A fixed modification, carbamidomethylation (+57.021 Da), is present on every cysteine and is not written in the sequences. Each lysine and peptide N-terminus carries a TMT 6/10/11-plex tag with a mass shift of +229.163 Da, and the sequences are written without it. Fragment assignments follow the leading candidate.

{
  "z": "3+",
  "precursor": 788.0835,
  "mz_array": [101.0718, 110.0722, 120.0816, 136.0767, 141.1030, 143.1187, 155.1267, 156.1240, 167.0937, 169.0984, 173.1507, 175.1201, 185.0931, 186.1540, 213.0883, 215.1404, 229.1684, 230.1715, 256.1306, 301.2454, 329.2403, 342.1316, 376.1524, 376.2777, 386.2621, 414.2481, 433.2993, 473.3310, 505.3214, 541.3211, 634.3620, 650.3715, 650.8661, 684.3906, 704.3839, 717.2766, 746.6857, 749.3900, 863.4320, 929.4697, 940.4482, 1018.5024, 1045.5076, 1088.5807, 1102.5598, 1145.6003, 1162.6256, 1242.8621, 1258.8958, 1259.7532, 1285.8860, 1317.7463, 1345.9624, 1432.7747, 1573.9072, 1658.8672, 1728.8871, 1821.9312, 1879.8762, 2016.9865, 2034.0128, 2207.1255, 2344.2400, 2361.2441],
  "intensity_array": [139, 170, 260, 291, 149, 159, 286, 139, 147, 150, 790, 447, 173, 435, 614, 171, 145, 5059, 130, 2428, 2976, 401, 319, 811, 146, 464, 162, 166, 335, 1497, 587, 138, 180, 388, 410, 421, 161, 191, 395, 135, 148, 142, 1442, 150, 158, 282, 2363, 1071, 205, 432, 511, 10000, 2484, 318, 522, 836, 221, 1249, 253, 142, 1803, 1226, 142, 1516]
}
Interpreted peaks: {"376.2777": "y1", "505.3214": "y2", "634.3620": "y3", "749.3900": "y4", "863.4320": "y5", "1317.7463": "y7", "1432.7747": "y8", "1658.8672": "y10", "1821.9312": "y11", "2034.0128": "y13", "329.2403": "b1", "541.3211": "b3", "704.3839": "b4", "1045.5076": "b7", "1728.8871": "b11", "929.4697": "b12^2", "650.3715": "y7-18^2", "650.8661": "y7-17^2", "2016.9865": "y13-17", "301.2454": "a1", "185.0931": "internal PD-28", "213.0883": "internal PD", "342.1316": "internal PED", "376.1524": "internal PDY", "684.3906": "internal DPKN", "717.2766": "internal PDYPED", "136.0767": "Y immonium", "230.1715": "tag ion"}
Interpretation: VPDYPEDPKNDEEK, very strong, 99%
PTMs: only the fixed ones
Formula: C96[13C]12H167N20[15N]3O35
Calculated monoisotopic mass: 2361.2309 Da
Matched intensity: 67%
Backbone bonds with an ion: 10 of 13
Protein's organism: Cupriavidus necator
Observed mass: 2361.229 Da

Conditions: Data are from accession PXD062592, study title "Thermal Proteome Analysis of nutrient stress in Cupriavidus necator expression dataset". The sample was prepared from Cupriavidus necator H16. Cells lysed in urea or heated over a 30–100 °C gradient then lysed; tryptic digestion, TMT-10plex labelling for thermal profiling; nano-LC C18, 300 min gradient; Q Exactive positive mode, top-12 DDA HCD; MaxQuant search. Protease used: trypsin. Data were collected on Q Exactive. Fragments with a clear isotope pattern were recalculated as singly charged ions.